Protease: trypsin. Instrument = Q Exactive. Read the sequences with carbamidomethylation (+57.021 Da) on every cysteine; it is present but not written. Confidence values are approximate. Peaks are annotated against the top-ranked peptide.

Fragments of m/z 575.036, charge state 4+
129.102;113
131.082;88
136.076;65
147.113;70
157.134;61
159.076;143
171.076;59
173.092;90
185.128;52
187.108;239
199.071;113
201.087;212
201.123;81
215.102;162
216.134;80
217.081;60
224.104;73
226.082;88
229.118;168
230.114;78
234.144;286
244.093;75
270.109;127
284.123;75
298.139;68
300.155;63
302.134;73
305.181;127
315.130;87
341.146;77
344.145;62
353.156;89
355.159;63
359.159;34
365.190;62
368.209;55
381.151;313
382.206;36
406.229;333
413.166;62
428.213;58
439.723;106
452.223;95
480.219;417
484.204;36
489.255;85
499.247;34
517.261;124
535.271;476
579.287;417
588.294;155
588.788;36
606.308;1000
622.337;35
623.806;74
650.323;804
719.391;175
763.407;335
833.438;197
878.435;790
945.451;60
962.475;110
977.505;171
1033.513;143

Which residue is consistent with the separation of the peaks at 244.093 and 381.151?
Peak-to-peak difference 137.058; matches histidine (H), residue mass 137.059.

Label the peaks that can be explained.
129.102 (y1-H2O); 131.082 (SA-CO internal); 147.113 (y1); 157.134 (AI-CO internal); 159.076 (SA internal); 173.092 (TA internal); 185.128 (AI internal); 187.108 (DV-CO internal); 199.071 (ES-H2O internal); 201.087 (AE internal); 201.123 (ID-CO internal); 215.102 (DV internal); 216.134 (y2-H2O); 217.081 (ES internal); 226.082 (b3-H2O); 229.118 (ID internal); 230.114 (SAA internal); 234.144 (y2); 244.093 (b3); 284.123 (AET-H2O internal); 300.155 (AID internal); 302.134 (AET internal); 305.181 (y3); 315.130 (AEN internal); 344.145 (DVE internal); 353.156 (a4); 359.159 (ESAA internal); 365.190 (GAHV internal); 381.151 (b4); 382.206 (b8++); 406.229 (y4); 428.213 (AENL internal); 439.723 (b9++); 452.223 (a5); 480.219 (b5); 489.255 (b10++); 517.261 (y10++); 535.271 (y5); 579.287 (b6); 588.294 (y6-H2O); 606.308 (y6); 622.337 (a7); 623.806 (b13-H2O++); 650.323 (b7); 719.391 (y7); 763.407 (b8); 833.438 (y8); 878.435 (b9); 945.451 (y9-NH3); 962.475 (y9); 977.505 (b10); 1033.513 (y10)

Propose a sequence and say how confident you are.
DGAHVVAIDVESAAENLAETASK - confident

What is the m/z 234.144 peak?
m/z 234.144 = y2; the last 2 residues (SK), charge 1+.

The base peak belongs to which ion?
The ion y6 accounts for m/z 606.308: the last 6 residues (AETASK), charge 1+.

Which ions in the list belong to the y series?
y1, y2, y3, y4, y5, y6, y7, y8, y9 and y10.

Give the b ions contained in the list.
b3, b4, b5, b6, b7, b8, b9 and b10.